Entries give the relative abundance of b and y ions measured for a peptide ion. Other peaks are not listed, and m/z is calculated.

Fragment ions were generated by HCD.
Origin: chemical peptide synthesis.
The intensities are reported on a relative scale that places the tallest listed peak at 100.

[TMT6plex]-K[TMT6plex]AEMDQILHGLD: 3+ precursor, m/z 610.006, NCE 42
294.218	2	b1^2
394.258	9	b3^2
441.209	6	y4
459.778	5	b4^2
517.291	82	b5^2
581.321	100	b6^2
587.428	2	b1
637.863	27	b7^2
694.405	6	b8^2
1033.575	5	b5
1161.634	5	b6

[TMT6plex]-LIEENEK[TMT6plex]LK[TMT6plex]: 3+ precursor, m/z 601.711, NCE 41
343.254	100	b1
376.276	70	y1
423.812	29	y3^2
456.338	45	b2
488.334	9	y4^2
489.360	47	y2
545.355	22	y5^2
585.381	43	b3
609.877	21	y6^2
657.887	21	b7^2
674.398	26	y7^2
714.424	43	b4
730.940	45	y8^2
828.466	22	b5
846.618	9	y3
957.509	27	b6
1089.703	8	y5
1218.746	7	y6
1314.767	3	b7
1347.788	7	y7

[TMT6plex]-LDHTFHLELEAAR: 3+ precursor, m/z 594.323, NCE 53
175.119	24	y1
246.156	3	y2
298.174	11	b3^2
317.193	13	y3
343.254	15	b1
348.698	4	b4^2
446.236	2	y4
458.281	100	b2
559.320	7	y5
595.340	17	b3
688.362	5	y6
696.388	6	b4
801.446	6	y7
843.456	3	b5
938.505	1	y8

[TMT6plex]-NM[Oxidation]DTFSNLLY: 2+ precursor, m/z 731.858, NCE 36
182.081	8	y1
295.165	10	y2
344.213	2	b1
491.249	4	b2
606.275	24	b3
707.323	58	b4
854.392	32	b5
941.424	20	b6
1055.467	100	b7
1168.551	13	b8

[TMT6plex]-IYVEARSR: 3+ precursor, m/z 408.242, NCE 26
175.119	3	y1
245.148	100	y4^2
262.151	3	y2
343.254	6	b1
359.204	1	y6^2
440.735	4	y7^2
481.287	2	b6^2
506.318	16	b2
524.803	2	b7^2
605.386	11	b3
734.429	35	b4

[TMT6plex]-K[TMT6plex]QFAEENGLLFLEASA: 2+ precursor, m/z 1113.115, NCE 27
177.087	3	y2
248.124	2	y3
377.167	3	y4
490.251	4	y5
587.428	5	b1
637.319	5	y6
681.875	15	b8^2
715.487	3	b2
738.417	55	b9^2
750.403	2	y7
794.959	100	b10^2
862.555	2	b3
868.493	90	b11^2
925.035	40	b12^2
933.592	3	b4
989.556	63	b13^2
1025.075	32	b14^2
1062.635	5	b5
1068.591	14	b15^2
1191.677	4	b6
1305.720	3	b7
1362.742	3	b8
1475.826	7	b9
1588.910	6	b10
1735.978	2	b11

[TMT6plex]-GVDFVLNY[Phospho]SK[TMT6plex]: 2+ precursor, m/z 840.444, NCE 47
287.192	29	b1
376.276	13	y1
386.260	12	b2
463.308	9	y2
501.287	100	b3
648.355	31	b4
706.337	3	y3
747.424	16	b5
820.380	3	y4
860.508	4	b6
933.464	2	y5
974.551	3	b7